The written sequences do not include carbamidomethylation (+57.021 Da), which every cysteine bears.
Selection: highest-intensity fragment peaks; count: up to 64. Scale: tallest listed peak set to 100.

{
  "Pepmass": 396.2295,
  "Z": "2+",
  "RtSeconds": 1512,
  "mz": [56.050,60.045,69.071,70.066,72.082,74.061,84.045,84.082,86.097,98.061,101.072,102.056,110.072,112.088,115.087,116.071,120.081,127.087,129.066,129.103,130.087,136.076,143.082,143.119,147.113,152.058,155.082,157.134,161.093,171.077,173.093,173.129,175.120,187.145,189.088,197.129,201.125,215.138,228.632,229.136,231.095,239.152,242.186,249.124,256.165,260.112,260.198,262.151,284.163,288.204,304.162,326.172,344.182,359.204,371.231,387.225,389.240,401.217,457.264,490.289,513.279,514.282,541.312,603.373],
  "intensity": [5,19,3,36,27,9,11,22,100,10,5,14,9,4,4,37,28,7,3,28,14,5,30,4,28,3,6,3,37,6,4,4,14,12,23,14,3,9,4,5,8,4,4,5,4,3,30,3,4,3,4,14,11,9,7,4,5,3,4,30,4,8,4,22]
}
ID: STITEIK
Assignment confidence: confident
PTMs: none | Molecular formula: C34H62N8O13 | Calculated monoisotopic mass: 790.4436 Da | Stretches of unproven order: S1-T2
Fragment annotation: 60.045 [a1+] | 74.061 [imm T] | 84.045 [imm E-H2O] | 84.082 [imm K-NH3] | 86.097 [imm L/I] | 102.056 [imm E] | 129.103 [y1-H2O+] | 130.087 [y1-NH3+] | 147.113 [y1+] | 161.093 [a2+] | 171.077 [b2-H2O+] | 187.145 [int. TI-CO] | 189.088 [b2+] | 197.129 [int. TI-H2O] | 215.138 [int. TI] | 242.186 [y2-H2O+] | 260.198 [y2+] | 284.163 [b3-H2O+] | 326.172 [int. ITE-H2O] | 344.182 [int. ITE] | 371.231 [y3-H2O+] | 387.225 [prec-H2O++] | 389.240 [y3+] | 457.264 [int. ITEI] | 490.289 [y4+] | 603.373 [y5+]

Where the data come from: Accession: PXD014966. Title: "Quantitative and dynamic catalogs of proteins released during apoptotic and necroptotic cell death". Species sampled: Homo sapiens. Sample conditions: time: 1 h; method: label-free. The digest was prepared with trypsin. Fragmentation technique: HCD.